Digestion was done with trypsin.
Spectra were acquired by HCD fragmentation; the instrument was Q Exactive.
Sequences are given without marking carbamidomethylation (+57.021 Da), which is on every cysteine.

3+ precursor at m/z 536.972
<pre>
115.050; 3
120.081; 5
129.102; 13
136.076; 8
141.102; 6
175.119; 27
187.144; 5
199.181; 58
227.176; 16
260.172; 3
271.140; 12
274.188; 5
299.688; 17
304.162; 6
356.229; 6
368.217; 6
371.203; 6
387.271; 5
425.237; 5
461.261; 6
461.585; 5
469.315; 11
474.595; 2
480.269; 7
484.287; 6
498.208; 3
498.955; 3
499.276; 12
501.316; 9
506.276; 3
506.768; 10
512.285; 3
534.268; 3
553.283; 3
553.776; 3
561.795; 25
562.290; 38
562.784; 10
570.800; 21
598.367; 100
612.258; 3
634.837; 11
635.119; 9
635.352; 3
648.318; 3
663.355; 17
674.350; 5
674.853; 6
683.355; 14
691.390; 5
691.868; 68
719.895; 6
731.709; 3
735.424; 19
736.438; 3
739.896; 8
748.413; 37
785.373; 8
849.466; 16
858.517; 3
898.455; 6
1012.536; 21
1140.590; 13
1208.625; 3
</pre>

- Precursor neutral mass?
  Evaluating 3 × (m/z − 1.00728) gives 1607.894 Da.

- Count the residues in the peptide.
  It has 12 residues.

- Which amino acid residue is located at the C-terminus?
  Arginine, symbol R.

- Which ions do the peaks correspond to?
  m/z 136.076: imm. Y
m/z 175.119: y1
m/z 199.181: a2
m/z 227.176: b2
m/z 274.188: y2
m/z 299.688: y5²⁺
m/z 356.229: int(LK(+114.04))
m/z 368.217: y6²⁺
m/z 371.203: int(K(+114.04)Q)
m/z 387.271: y3
m/z 425.237: y7²⁺
m/z 461.585: y10³⁺
m/z 469.315: b3
m/z 484.287: y4-NH3
m/z 499.276: y11³⁺
m/z 501.316: y4
m/z 506.276: b7²⁺
m/z 506.768: y8²⁺
m/z 534.268: int(K(+114.04)QY)
m/z 562.290: y9-NH3²⁺
m/z 570.800: y9²⁺
m/z 598.367: y5
m/z 683.355: y10-NH3²⁺
m/z 691.868: y10²⁺
m/z 735.424: y6
m/z 739.896: y11-NH3²⁺
m/z 748.413: y11²⁺
m/z 849.466: y7
m/z 1012.536: y8
m/z 1140.590: y9

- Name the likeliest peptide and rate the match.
  ILK(+114.04)QYNHPNIVR
Reliability: confident, 99%
Other possibilities: none